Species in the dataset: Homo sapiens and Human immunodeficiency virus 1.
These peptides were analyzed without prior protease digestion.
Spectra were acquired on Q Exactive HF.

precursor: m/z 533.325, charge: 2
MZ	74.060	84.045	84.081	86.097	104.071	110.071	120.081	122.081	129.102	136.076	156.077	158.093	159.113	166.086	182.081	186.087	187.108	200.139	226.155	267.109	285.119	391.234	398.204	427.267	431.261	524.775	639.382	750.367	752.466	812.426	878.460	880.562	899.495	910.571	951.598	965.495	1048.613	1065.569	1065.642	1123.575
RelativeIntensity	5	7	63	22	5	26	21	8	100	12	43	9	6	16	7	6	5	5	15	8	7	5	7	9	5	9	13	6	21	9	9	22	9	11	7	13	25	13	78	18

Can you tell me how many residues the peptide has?
Its length is 9 residues.

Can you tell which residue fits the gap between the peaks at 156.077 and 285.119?
Difference 129.042, in line with glutamate (E) (residue mass 129.043).

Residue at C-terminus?
It is histidine (H).

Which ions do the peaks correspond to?
156.077 → y1
285.119 → y2
398.204 → y3
639.382 → y5
752.466 → y6
880.562 → y7
951.598 → y8
186.087 → b2
427.267 → b4
910.571 → b8
267.109 → y2-18
158.093 → a2
1065.642 → precursor
84.045 → immonium E-18
84.081 → immonium K-17
86.097 → immonium L/I
110.071 → immonium H

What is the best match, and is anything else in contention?
NAKLKILEH (firm)

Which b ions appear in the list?
b2, b4 and b8.

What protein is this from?
Kinesin-like protein KIF26B (KIF26B, Q2KJY2, Homo sapiens), residues 2015 to 2023.

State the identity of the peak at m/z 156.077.
The ion observed at m/z 156.077 is y1. It represents the last residue (H), charge 1+.

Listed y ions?
y1, y2, y3, y5, y6, y7 and y8.